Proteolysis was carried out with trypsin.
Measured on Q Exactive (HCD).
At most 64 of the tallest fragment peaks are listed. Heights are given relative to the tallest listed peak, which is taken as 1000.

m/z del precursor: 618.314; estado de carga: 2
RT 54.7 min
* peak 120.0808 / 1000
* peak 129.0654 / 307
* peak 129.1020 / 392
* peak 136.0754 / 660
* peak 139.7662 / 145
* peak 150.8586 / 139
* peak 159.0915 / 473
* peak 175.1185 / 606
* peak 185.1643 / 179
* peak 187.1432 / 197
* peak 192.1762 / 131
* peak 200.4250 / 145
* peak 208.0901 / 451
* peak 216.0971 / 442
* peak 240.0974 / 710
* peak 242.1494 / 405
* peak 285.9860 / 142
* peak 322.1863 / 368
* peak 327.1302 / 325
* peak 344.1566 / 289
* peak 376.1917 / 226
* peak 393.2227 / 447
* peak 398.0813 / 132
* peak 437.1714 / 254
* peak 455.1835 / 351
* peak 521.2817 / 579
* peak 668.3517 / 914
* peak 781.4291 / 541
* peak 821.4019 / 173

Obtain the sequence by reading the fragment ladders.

Precursor m/z 618.314 at 2+ works out to 1234.613 Da neutral mass.

The y series goes from the C-terminus, and its starting value is water plus a proton (19.018):
y1 175.1185: +156.1007 = R
y2 322.1863: +147.0678 = F
y3 393.2227: +71.0364 = A
y4 521.2817: +128.0590 = Q
y5 668.3517: +147.0700 = F
y6 781.4291: +113.0774 = L/I
Difference between MH+ and the last y ion: 454.19 = an unresolved gap

b ions, from the N-terminus, starting at a proton (1.007):
b(n) 240.0974: +239.0901 = an unresolved gap
b(n) 327.1302: +87.0328 = S
b(n) 455.1835: +128.0533 = Q

So far the sequence reads [239.0901 Da]SQLFQAFR, with masses in place of the unread parts. Read L as L or I.

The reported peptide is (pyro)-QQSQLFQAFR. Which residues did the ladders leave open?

Gap 239.0901 -> (pyro)-QQ (239.091)
Its calculated mass is 1234.609 Da, and the precursor gives 1234.613.

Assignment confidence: confident, 99%
Explained peaks:
120.0808  imm(F)
175.1185  y1
216.0971  int QS
240.0974  b2
242.1494  int QL
322.1863  y2
327.1302  b3
344.1566  int QSQ
376.1917  y3-NH3
393.2227  y3
437.1714  b4-H2O
455.1835  b4
521.2817  y4
668.3517  y5
781.4291  y6